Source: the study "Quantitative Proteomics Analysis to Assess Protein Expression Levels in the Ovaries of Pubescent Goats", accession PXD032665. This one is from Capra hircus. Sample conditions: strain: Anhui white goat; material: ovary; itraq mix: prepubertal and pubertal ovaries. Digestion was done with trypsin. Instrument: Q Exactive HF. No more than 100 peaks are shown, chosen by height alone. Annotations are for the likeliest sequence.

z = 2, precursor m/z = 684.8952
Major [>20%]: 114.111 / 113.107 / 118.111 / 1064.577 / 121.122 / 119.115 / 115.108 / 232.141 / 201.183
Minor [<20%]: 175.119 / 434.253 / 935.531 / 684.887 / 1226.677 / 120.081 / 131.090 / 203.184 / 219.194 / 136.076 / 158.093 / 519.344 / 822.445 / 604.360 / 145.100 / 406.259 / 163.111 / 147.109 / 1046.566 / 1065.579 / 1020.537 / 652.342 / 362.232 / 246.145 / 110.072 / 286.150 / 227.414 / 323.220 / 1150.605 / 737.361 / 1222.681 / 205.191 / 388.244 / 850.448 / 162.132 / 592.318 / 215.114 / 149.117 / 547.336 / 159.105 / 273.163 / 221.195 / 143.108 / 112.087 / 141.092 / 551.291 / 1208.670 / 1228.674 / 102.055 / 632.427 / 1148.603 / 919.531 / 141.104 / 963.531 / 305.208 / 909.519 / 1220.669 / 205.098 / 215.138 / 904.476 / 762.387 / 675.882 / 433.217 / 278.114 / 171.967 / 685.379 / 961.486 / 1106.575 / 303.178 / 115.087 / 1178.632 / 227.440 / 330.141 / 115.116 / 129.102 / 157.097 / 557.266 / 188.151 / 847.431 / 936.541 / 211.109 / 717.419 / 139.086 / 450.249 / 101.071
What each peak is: 102.055: immonium E | 112.087: immonium R-NH3 | 113.107: tag reporter | 114.111: tag reporter | 115.108: tag reporter | 115.116: tag reporter | 118.111: tag reporter | 119.115: tag reporter | 121.122: tag reporter | 158.093: y1-NH3+ | 175.119: y1+ | 286.150: y3-NH3+ | 303.178: y3+ | 406.259: a1+ | 433.217: y4-NH3+ | 434.253: b1+ | 450.249: y4+ | 519.344: a2+ | 547.336: b2+ | 551.291: y5+ | 604.360: b3+ | 652.342: y6+ | 675.882: prec-H2O++ | 822.445: y8+ | 919.531: b6+ | 935.531: y9+ | 936.541: y9+ 13C
Sequence: [+304.2054]-ELGITTFGAR (0.98)
Mass error: +3.1 ppm; Intensity explained: 55%; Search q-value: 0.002; From protein: BicC family RNA binding protein 1 (BICC1, A0A452E118); Position in protein: 912-921; Protein's organism: Capra hircus; Order taken from the database: G8-A9